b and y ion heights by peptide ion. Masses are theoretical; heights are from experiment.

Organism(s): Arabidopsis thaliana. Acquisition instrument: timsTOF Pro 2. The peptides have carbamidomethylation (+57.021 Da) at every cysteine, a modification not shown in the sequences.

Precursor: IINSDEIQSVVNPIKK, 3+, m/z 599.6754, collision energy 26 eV
(341.218,56) <b3>,
(485.345,79) <y4>,
(599.388,40) <y5>,
(672.320,54) <b6>,
(698.456,79) <y6>,
(728.904,37) <y13^2+>,
(785.925,100) <y14^2+>,
(797.524,43) <y7>,
(842.467,89) <y15^2+>,
(884.556,61) <y8>,
(1012.615,56) <y9>,
(1125.699,63) <y10>,
(1369.769,60) <y12>,
(1409.727,38) <b13>

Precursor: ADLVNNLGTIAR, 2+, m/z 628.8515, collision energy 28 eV
(300.155,74) <b3>,
(460.288,53) <y4>,
(517.309,48) <y5>,
(630.393,35) <y6>,
(740.394,37) <b7>,
(744.436,100) <y7>,
(858.479,50) <y8>,
(957.548,25) <y9>,
(1082.584,35) <b11>

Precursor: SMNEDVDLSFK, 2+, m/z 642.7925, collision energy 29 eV
(381.213,79) <y3>,
(462.165,68) <b4>,
(494.297,100) <y4>,
(609.324,62) <y5>,
(708.393,64) <y6>,
(823.420,63) <y7>,
(952.462,80) <y8>,
(1066.505,74) <y9>

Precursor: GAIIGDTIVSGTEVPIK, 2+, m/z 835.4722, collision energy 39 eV
(242.150,49) <b3>,
(357.250,62) <y3>,
(412.255,32) <b5>,
(456.318,54) <y4>,
(628.330,55) <b7>,
(686.408,22) <y6>,
(741.414,41) <b8>,
(743.430,55) <y7>,
(830.462,36) <y8>,
(840.483,46) <b9>,
(927.515,24) <b10>,
(929.530,100) <y9>,
(984.536,69) <b11>,
(1042.614,41) <y10>,
(1085.584,49) <b12>,
(1143.662,41) <y11>,
(1258.689,12) <y12>,
(1315.710,72) <y13>,
(1428.794,15) <y14>